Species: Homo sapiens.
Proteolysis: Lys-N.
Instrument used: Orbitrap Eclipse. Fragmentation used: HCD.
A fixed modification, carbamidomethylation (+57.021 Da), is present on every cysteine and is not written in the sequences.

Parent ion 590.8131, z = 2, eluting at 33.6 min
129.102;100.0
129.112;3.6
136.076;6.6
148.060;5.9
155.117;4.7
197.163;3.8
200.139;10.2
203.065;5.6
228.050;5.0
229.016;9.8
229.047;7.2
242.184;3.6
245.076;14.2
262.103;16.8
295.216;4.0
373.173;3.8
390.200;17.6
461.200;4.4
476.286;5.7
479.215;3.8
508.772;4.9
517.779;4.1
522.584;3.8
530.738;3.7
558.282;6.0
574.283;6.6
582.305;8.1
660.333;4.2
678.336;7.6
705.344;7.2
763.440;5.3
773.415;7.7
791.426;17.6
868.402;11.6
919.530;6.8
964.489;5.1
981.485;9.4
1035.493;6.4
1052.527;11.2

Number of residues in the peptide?
10 residues in total.

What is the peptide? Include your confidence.
KALYN(deam)SIKNE
Conf.: probable
Other contenders: none found

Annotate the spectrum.
148.060 → y1
262.103 → y2
390.200 → y3
705.344 → y6
868.402 → y7
981.485 → y8
1052.527 → y9
200.139 → b2
476.286 → b4
678.336 → b6
791.426 → b7
919.530 → b8
245.076 → y2-17
373.173 → y3-17
1035.493 → y9-17
295.216 → b3-18
574.283 → b5-17
660.333 → b6-18
773.415 → b7-18
508.772 → b9-17^2+
582.305 → prec-17^2+
203.065 → N(deam)S internal
242.184 → IK internal
479.215 → LYN(deam)S internal
136.076 → immonium Y

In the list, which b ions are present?
b2, b4, b6, b7 and b8.

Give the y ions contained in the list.
y1, y2, y3, y6, y7, y8 and y9.

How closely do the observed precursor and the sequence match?
The theoretical value, m/z 590.8141, yields a relative error of -1.6 ppm.